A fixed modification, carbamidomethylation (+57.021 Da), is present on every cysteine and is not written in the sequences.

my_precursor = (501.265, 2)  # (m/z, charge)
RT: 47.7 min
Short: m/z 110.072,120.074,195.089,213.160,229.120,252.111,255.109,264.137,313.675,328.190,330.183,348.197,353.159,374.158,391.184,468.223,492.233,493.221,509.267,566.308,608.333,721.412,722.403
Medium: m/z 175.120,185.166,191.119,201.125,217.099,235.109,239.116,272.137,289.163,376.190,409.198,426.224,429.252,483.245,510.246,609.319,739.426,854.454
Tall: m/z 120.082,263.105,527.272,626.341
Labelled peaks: 175.120: y1 +R; 289.163: y2 +N; 426.224: y3 +H; 527.272: y4 +T; 264.137: y4²⁺; 626.341: y5 +V; 313.675: y5²⁺; 739.426: y6 +L; 854.454: y7 +D; 263.105: b2 +FD; 376.190: b3 +L; 272.137: y2-NH3; 409.198: y3-NH3; 510.246: y4-NH3; 608.333: y5-H2O; 609.319: y5-NH3; 721.412: y6-H2O; 722.403: y6-NH3; 235.109: a2; 348.197: a3; 185.166: internal LV-CO; 201.125: internal VT; 213.160: internal LV; 229.120: internal DL; 239.116: internal TH; 252.111: internal HN; 328.190: internal DLV; 353.159: internal THN; 110.072: imm H; 120.082: imm F
Likeliest peptide: FDLVTHNR (99%)
Modified residues: none | Formula: C44H68N14O13 | Intensity explained: 89% | Bonds covered: 7 of 7 | Residues the ladder does not order: none

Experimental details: Organism of origin: Homo sapiens. Fragmentation used: HCD.